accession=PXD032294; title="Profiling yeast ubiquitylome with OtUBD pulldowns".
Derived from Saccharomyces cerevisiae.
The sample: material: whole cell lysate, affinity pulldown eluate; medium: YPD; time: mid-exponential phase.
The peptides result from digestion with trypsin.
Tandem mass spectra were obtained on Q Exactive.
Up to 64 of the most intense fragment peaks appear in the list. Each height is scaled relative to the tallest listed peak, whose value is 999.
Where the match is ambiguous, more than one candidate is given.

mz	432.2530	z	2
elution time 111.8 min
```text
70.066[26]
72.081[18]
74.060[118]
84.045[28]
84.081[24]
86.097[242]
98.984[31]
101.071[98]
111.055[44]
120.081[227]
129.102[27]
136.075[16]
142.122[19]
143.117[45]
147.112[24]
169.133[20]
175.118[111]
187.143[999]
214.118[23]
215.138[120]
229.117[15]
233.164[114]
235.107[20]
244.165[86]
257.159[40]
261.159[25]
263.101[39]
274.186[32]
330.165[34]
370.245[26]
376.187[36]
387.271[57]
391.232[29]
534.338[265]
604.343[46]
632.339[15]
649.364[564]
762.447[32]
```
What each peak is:
175.118 y1
274.186 y2
387.271 y3
534.338 y4
649.364 y5
762.447 y6
215.138 b2
330.165 b3
257.159 y2-NH3
370.245 y3-NH3
632.339 y5-NH3
74.060 a1
187.143 a2
229.117 LD internal
233.164 FL-CO internal
235.107 DF-CO internal
261.159 FL internal
263.101 DF internal
376.187 LDF internal
72.081 imm V
86.097 imm L/I
120.081 imm F
Best candidate: TLDFLVR
Estimated confidence: very high, 99%
Error: +0.2 ppm
Share of listed intensity explained: 84%
Bond coverage: 6 of 6
Taxon: Saccharomyces cerevisiae
Neutral mass: 862.491 Da
Order not shown by the fragments: none